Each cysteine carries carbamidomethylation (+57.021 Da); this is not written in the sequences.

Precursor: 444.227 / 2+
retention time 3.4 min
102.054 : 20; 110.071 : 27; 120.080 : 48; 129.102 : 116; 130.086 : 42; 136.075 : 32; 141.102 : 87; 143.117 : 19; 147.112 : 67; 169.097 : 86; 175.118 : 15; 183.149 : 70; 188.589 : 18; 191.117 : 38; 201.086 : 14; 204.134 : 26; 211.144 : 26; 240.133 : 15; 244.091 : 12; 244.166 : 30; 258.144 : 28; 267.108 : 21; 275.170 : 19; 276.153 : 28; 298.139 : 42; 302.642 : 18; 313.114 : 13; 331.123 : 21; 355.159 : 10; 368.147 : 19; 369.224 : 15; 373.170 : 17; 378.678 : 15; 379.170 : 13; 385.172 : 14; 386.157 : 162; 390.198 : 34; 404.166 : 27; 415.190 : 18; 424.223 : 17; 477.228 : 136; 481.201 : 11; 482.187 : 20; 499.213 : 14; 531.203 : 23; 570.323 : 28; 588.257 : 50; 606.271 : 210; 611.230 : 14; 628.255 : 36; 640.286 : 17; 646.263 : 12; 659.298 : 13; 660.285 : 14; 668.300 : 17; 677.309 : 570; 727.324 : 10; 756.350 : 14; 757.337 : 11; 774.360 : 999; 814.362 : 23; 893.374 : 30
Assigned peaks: y1+ +K 147.112; y2+ +E 276.153; y3+ +N 390.198; y4+ +S 477.228; y5+ +E 606.271; y6+ +A 677.309; y7+ +P 774.360; b2+ +LP 211.144; y1-H2O+ 129.102; y1-NH3+ 130.086; y2-H2O+ 258.144; y3-NH3+ 373.170; y5-H2O+ 588.257; y6-H2O+ 659.298; y6-NH3+ 660.285; y7-H2O+ 756.350; y7-NH3+ 757.337; y7-H2O++ 378.678; y7-NH3++ 379.170; a2+ 183.149; int PA-CO 141.102; int PA 169.097; int AE 201.086; int NE 244.091; int PAE 298.139; int ESN-H2O 313.114; int ESN 331.123; int PAES 385.172; int PAESN 499.213; int PAESNE 628.255; imm. E 102.054
Assignment: LPAESNEK
How sure: 99%
Elemental formula: C37H62N10O15 | Matched intensity: 78% | Bond coverage: 7 of 7 | Measured neutral mass: 886.439 Da | Residues the ladder does not order: none

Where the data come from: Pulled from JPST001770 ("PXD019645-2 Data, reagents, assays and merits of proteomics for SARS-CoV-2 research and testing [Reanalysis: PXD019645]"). Proteins were cut into peptides with trypsin. MS/MS acquired on Orbitrap Fusion Lumos.